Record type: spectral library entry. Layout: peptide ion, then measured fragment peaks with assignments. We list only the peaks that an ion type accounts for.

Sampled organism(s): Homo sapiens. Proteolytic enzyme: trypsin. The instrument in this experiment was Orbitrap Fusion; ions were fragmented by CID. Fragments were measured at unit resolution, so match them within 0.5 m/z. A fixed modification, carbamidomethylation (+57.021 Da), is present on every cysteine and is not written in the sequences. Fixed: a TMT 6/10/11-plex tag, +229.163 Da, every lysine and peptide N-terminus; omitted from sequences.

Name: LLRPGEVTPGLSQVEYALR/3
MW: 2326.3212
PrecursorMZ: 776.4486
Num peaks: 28
448.4 48 b6++
522.3 70 y4+
523.4 15 y4+ iso1
548.6 56 b8++
612.6 16 b3+
616.9 74 y11++
625.8 53 b10++
651.4 40 y5+
725.5 35 b12++
750.3 37 y6+
751.3 23 y6+ iso1
789.7 83 b13++
839.0 42 b14++
878.5 48 y7+
879.5 23 y7+ iso1
903.5 78 b15++
936.7 16 y17++
965.5 59 y8+
966.5 37 y8+ iso1
985.2 16 b16++
993.2 20 y18++
994.6 17 b7+
1020.9 37 b17++
1095.7 48 b8+
1096.7 21 b8+ iso1
1135.7 16 y10+
1232.8 100 y11+
1233.7 64 y11+ iso1
How sure: very strong, 99%